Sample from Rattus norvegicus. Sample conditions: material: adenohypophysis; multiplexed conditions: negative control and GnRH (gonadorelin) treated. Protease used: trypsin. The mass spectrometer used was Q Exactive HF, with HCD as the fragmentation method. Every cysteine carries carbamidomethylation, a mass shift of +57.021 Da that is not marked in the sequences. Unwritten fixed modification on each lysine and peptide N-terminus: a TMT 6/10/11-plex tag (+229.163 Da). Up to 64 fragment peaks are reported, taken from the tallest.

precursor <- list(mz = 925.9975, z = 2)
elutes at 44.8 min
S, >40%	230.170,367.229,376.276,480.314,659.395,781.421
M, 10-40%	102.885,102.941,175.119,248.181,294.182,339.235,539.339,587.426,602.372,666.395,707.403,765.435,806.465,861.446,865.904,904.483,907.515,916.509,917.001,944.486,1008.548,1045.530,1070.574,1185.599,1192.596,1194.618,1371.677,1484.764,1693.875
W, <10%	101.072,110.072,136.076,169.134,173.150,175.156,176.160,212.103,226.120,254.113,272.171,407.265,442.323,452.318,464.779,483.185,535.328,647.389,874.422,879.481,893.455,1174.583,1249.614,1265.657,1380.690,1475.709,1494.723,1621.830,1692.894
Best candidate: HLWDYTFGPEK
Match confidence: 99%
PTMs: only the fixed ones
Precursor error: +1.9 ppm
Explained intensity: 63%
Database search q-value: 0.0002
Organism: Rattus norvegicus
Observed mass: 1849.980 Da
Peak assignments: 376.276 is y1 +K | 602.372 is y3 +PE | 659.395 is y4 +G | 806.465 is y5 +F | 907.515 is y6 +T | 1070.574 is y7 +Y | 1185.599 is y8 +D | 1371.677 is y9 +W | 1484.764 is y10 +L | 367.229 is b1 +H | 480.314 is b2 +L | 666.395 is b3 +W | 781.421 is b4 +D | 944.486 is b5 +Y | 1045.530 is b6 +T | 1192.596 is b7 +F | 1249.614 is b8 +G | 1475.709 is b10 +PE | 1174.583 is b7-H2O | 339.235 is a1 | 452.318 is a2 | 917.001 is p-H2O++ | 110.072 is imm(H) | 136.076 is imm(Y) | 230.170 is tag ion